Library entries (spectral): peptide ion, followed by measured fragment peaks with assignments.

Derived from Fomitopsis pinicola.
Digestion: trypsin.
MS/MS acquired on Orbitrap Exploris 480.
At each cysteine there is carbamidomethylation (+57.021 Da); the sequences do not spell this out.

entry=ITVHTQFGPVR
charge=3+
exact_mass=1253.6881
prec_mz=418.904
# ProductMz	int	assignment
120.081	999	imm. F
120.092	59
129.102	94
133.656	29
136.075	64
147.113	59
149.024	92
159.092	63
161.093	99
171.078	39
173.128	56	int TV-CO
175.119	244	y1
185.165	50
187.144	114	a2
189.087	62
191.193	28
201.125	37	int TV
215.139	67	b2
218.150	88
226.551	490
233.165	518
237.136	57	int VH
261.159	177
301.149	29
338.182	78	int TVH
347.193	42
361.679	34
362.181	45
371.242	46	y3
372.864	37
385.243	36
388.228	32
400.984	39
428.260	61	y4
460.276	67
462.248	94	y8-H2O 2+
471.253	95	y8 2+
475.264	204
476.265	275
480.255	67
557.316	34
559.304	51
574.332	516
575.334	915	y5
593.343	52
623.299	43
625.297	38
647.363	53
687.415	65
688.420	188
703.389	70	y6
734.395	54
804.438	139	y7
941.489	41	y8
$$$$
Reliability: 99%